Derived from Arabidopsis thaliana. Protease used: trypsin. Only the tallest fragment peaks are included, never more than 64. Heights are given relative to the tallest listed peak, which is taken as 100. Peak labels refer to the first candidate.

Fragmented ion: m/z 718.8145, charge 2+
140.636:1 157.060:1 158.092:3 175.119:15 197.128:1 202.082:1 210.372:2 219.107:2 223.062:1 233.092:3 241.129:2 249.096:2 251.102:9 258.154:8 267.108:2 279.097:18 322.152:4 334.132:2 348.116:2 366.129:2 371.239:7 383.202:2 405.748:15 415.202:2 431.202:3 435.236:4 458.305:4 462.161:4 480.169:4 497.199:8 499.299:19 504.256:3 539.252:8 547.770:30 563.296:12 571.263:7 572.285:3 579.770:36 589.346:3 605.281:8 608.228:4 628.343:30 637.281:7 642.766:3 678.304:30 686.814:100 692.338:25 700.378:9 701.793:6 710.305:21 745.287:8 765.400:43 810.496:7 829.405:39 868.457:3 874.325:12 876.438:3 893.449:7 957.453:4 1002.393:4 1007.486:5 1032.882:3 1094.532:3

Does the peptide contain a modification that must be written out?
Yes, list oxidation on M10.

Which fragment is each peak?
175.12 y1 +R | 322.15 y2 +M(ox) | 435.24 y3 +L | 563.30 y4 +Q | 692.34 y5 +E | 829.41 y6 +H | 415.20 y6²⁺ | 957.45 y7 +Q | 579.77 y9²⁺ +SN | 637.28 y10²⁺ +D | 279.10 b2 +YD | 366.13 b3 +S | 480.17 b4 +N | 608.23 b5 +Q | 745.29 b6 +H | 874.33 b7 +E | 1002.39 b8 +Q | 158.09 y1-NH3 | 258.15 y2-CH4SO | 371.24 y3-CH4SO | 499.30 y4-CH4SO | 628.34 y5-CH4SO | 765.40 y6-CH4SO | 383.20 y6-CH4SO²⁺ | 1094.53 y9-CH4SO | 547.77 y9-CH4SO²⁺ | 605.28 y10-CH4SO²⁺ | 348.12 b3-H2O | 462.16 b4-H2O | 251.10 a2 | 686.81 p-CH4SO²⁺ | 710.31 p-NH3²⁺

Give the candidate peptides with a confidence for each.
YDSNQHEQLM(ox)R
Posterior probability: 99%

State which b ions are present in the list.
b2, b3, b4, b5, b6, b7 and b8.